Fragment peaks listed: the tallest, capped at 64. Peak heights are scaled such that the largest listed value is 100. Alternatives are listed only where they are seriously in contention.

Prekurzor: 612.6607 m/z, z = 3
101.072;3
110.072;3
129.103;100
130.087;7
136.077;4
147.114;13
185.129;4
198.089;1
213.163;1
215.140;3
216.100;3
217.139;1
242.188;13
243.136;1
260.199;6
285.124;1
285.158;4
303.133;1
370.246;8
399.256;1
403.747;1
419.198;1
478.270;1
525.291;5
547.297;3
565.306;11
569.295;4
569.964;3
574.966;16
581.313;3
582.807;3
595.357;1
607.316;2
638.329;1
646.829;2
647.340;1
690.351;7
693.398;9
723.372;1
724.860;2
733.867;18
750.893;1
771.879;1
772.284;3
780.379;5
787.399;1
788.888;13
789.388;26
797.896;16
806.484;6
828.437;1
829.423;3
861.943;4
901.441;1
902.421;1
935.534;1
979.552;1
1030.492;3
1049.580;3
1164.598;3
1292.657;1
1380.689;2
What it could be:
  IKQSSQDNELKSSMLK [0.99]
Chemical formula: C76H134N22O28S; Theoretical neutral mass: 1834.9459 Da; Error: +7.8 ppm; Matched intensity: 87%; Bond coverage: 15 of 15; Protein: Peptidyl-prolyl cis-trans isomerase G (PPIG, Q13427); Position in protein: 692-707; Organism: Homo sapiens
Peak identities: imm Q (101.07), y1-H2O (129.10), y1-NH3 (130.09), y1 (147.11), int QS-H2O (198.09), int EL-CO (215.14), int QS (216.10), b2 (242.19), int EL (243.14), y2 (260.20), int QSS (303.13), b3 (370.25), y7++ (403.75), int SSML (419.20), y4 (478.27), y9++ (525.29), y5-H2O (547.30), y5 (565.31), y15+++ (574.97), y10++ (582.81), y11-NH3++ (638.33), y11++ (646.83), y12++ (690.35), y6 (693.40), b13++ (723.37), y13-H2O++ (724.86), y13++ (733.87), b14-NH3++ (780.38), b7 (787.40), b14++ (788.89), y14-NH3++ (789.39), y14++ (797.90), y7 (806.48), y15++ (861.94), b8 (901.44), y8 (935.53), b9 (1030.49), y9 (1049.58), y10 (1164.60), y11 (1292.66)

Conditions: The sample was sourced from Homo sapiens. Conditions of this sample: extract: whole proteome; method: triplex SILAC (light/medium/heavy), basic reversed-phase fractionation, Q Exactive; silac mix: light DMSO, medium lenalidomide 1 uM, heavy lenalidomide 10 uM; fraction: 21. Digestion enzyme: trypsin. Fragmented by HCD.